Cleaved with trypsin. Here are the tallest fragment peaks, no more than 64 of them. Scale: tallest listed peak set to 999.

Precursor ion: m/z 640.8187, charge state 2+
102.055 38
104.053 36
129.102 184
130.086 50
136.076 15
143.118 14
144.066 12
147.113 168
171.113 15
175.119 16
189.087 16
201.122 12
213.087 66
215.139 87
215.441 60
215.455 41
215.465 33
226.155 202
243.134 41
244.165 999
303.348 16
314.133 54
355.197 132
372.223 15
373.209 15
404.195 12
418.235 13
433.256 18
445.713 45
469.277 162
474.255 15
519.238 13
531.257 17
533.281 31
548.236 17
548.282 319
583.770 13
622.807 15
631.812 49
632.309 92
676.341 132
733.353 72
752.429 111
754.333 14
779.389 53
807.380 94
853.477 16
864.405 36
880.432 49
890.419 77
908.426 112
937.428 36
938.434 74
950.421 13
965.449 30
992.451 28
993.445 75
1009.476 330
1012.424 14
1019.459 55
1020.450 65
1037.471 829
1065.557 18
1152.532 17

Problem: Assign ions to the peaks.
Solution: 147.11 -> y_1 | 244.17 -> y_2 | 373.21 -> y_3 | 474.26 -> y_4 | 733.35 -> y_6 | 433.26 -> b_3 | 548.28 -> b_4 | 676.34 -> b_5 | 807.38 -> b_6 | 404.20 -> b_6^2 | 908.43 -> b_7 | 1037.47 -> b_8 | 519.24 -> b_8^2 | 129.10 -> y_1-18 | 130.09 -> y_1-17 | 226.16 -> y_2-18 | 355.20 -> y_3-18 | 531.26 -> b_4-17 | 890.42 -> b_7-18 | 445.71 -> b_7-18^2 | 1019.46 -> b_8-18 | 1020.45 -> b_8-17 | 779.39 -> a_6 | 880.43 -> a_7 | 1009.48 -> a_8 | 631.81 -> p-18^2 | 632.31 -> p-17^2 | 102.06 -> immonium E | 104.05 -> immonium M | 136.08 -> immonium Y

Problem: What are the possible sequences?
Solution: {"RLYDQMTEPK": "99%"}
Another precursor seems to contribute: DTPDTPSVPPQK/2 at m/z 641.32, with 314.13 -> b_3 | 372.22 -> y_3 | 469.28 -> y_4 | 752.43 -> y_7 | 853.48 -> y_8 | 1065.56 -> y_10